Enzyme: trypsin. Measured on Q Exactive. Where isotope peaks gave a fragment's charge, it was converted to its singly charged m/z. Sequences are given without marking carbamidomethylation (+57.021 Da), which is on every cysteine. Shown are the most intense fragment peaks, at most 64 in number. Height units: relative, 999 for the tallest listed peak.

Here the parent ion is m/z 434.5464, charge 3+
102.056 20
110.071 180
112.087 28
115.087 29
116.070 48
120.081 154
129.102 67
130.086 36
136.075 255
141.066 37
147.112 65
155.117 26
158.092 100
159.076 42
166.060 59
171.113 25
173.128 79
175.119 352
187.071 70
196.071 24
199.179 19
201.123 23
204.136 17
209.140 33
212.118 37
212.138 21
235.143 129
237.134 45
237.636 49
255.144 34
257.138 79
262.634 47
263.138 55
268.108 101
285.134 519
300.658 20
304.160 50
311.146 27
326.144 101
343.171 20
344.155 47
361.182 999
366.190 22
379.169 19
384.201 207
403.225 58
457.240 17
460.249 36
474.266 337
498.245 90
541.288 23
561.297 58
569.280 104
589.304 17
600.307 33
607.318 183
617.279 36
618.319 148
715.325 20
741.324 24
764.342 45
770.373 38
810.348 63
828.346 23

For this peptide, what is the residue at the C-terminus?
Arginine, i.e. R.

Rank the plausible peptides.
FHVNADGSLGER (almost certain, 99%)

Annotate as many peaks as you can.
y1 +R at 175.12, y2 +E at 304.16, y3 +G at 361.18, y4 +L at 474.27, y4 2+ at 237.64, y5 +S at 561.30, y6 +G at 618.32, b2 +FH at 285.13, b3 +V at 384.20, b4 +N at 498.25, b5 +A at 569.28, b7 +DG at 741.32, y1-NH3 at 158.09, y3-H2O at 343.17, y3-NH3 at 344.16, y4-NH3 at 457.24, y6-H2O at 600.31, y6-H2O 2+ at 300.66, b3-H2O at 366.19, b8-H2O at 810.35, a2 at 257.14, a5 at 541.29, internal-AD-CO at 159.08, internal-LG at 171.11, internal-SL-CO at 173.13, internal-AD at 187.07, internal-SL at 201.12, internal-HV-CO at 209.14, internal-HV at 237.13, imm(E) at 102.06, imm(H) at 110.07, imm(R-NH3) at 112.09, imm(F) at 120.08

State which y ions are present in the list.
y1, y2, y3, y4, y5 and y6.